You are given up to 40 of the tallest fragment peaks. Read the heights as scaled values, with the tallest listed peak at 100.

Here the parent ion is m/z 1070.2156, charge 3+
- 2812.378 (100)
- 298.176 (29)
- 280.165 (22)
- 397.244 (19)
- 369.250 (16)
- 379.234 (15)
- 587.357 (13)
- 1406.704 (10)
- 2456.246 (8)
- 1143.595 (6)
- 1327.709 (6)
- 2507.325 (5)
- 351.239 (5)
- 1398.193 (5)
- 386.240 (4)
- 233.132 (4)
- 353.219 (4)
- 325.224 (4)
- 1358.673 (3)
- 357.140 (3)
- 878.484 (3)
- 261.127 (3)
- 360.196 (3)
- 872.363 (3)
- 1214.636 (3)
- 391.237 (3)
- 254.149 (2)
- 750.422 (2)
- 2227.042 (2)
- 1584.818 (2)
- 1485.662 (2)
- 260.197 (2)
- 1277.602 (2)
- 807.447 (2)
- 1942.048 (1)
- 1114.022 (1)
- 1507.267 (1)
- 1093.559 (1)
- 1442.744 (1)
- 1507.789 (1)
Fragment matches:
| m/z | ion |
|---|---|
| 260.197 | y2 +LK |
| 391.237 | y3 +M |
| 587.357 | y5 +PV |
| 750.422 | y6 +Y |
| 807.447 | y7 +G |
| 878.484 | y8 +A |
| 1143.595 | y10 +HQ |
| 1214.636 | y11 +A |
| 1327.709 | y12 +I |
| 1442.744 | y13 +D |
| 1584.818 | y15 +AA |
| 2456.246 | y23 |
| 2812.378 | y27 |
| 1406.704 | y27 2+ |
| 298.176 | b3 +VPT |
| 397.244 | b4 +V |
| 280.165 | b3-H2O |
| 379.234 | b4-H2O |
| 369.250 | a4 |
| 254.149 | int. VPG |
| 357.140 | int. PGSD |
Sequences that fit:
* VPTVPGSDGTIEDVEKAADIAHQAGYPVMLK (prob. 90%)
Modifications: none; Elemental formula: C141H226N36O47S; Mass error: +4.0 ppm; Explained intensity: 83%; From protein: Acetyl-CoA/propionyl-CoA carboxylase, biotin carboxylation subunit (accC, A0A060HJZ9); Precursor neutral mass: 3207.625 Da; Stretches of unproven order: V1-T3, P5-D8, G9-K16, H22-Q23, P27-V28, L30-K31

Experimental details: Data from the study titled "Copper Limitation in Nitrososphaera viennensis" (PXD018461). Sample source (organism): Nitrososphaera viennensis EN76. Recorded for this sample: strain: EN76; material: cells; treatment: copper limitation (TETA chelator); time: 13 days; extract: TRIzol protein extract. The digest was prepared with trypsin. The experiment used Q Exactive Plus as its mass spectrometer. Processing: isotope clusters collapsed and converted to charge 1; other peaks left as measured.